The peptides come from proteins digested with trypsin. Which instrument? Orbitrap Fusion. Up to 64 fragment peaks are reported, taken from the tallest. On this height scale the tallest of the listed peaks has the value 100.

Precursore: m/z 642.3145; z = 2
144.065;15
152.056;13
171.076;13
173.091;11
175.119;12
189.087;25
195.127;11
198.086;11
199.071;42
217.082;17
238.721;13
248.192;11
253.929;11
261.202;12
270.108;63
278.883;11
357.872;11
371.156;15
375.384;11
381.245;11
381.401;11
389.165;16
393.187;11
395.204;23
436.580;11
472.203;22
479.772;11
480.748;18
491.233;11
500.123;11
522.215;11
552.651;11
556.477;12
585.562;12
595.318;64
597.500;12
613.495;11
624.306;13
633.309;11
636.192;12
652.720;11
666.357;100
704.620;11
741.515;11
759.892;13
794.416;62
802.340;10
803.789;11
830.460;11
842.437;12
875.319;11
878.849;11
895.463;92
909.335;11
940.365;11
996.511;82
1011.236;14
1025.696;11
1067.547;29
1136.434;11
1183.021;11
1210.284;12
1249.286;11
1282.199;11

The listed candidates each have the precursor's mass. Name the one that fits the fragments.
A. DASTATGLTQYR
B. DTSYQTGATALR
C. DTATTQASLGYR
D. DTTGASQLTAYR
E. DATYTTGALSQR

Answer C: DTATTQASLGYR. Matching b and y ions: 1 for A, 3 for B, 10 for C, 3 for D and 2 for E.

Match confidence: 99%
Interpreted peaks: 666.357 -> y6; 895.463 -> y8; 996.511 -> y9; 595.318 -> y5; 270.108 -> b3-H2O; 794.416 -> y7; 199.071 -> b2-H2O; 1067.547 -> y10; 189.087 -> a2; 395.204 -> y3; 472.203 -> b5-H2O; 217.082 -> b2; 389.165 -> b4; 371.156 -> b4-H2O; 175.119 -> y1; 633.309 -> precursor-H2O²⁺; 173.091 -> internal TA